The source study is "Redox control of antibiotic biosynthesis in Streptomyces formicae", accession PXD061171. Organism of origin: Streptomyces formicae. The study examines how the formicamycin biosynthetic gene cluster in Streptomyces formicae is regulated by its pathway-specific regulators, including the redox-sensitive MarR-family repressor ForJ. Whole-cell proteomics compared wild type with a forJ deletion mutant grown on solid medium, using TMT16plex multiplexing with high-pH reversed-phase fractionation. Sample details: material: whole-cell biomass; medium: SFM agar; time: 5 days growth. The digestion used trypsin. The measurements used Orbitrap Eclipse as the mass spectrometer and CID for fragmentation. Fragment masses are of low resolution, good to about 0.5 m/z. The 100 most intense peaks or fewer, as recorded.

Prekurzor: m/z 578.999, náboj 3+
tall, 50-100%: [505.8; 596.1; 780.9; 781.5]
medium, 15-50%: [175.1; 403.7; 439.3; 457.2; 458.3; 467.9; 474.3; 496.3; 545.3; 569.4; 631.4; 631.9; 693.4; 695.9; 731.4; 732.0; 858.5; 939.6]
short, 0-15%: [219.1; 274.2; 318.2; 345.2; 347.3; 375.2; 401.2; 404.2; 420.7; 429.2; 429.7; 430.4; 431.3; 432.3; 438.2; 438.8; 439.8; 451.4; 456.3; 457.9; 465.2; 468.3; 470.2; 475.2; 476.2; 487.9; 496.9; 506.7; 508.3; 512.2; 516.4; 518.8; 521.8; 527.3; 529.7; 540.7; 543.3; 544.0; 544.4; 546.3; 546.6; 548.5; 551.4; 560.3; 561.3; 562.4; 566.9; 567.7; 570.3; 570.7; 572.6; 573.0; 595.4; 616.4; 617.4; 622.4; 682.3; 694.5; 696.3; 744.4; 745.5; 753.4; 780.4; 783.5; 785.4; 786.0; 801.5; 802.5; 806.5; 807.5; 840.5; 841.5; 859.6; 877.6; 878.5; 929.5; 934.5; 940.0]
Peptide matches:
1. [+304.2071]-FGIALAGGQAAEAVR: 60%
2. [+304.2071]-FGLALAGGQAAEAVR: 35%
Mass alone cannot separate the I and L versions.
Matched peaks under the best match:
175.1  y1
274.2  y2
345.2  y3
401.2  y8^2+
429.7  y9^2+
439.3  b6^2+
457.2  y4-17
465.2  y10^2+
467.9  b7^2+
474.3  y4
475.2  y4 13C
496.3  b8^2+
521.8  y11^2+
527.3  y5-18
545.3  y5
546.3  y5 13C
596.1  b10^2+
616.4  y6
617.4  y6 13C
622.4  b3
631.4  b11^2+
693.4  b4
694.5  b4 13C
695.9  b12^2+
731.4  b13^2+
744.4  y7
745.5  y7 13C
780.9  b14^2+
801.5  y8
802.5  y8 13C
806.5  b5
807.5  b5 13C
840.5  y9-18
858.5  y9
877.6  b6
878.5  b6 13C
929.5  y10
934.5  b7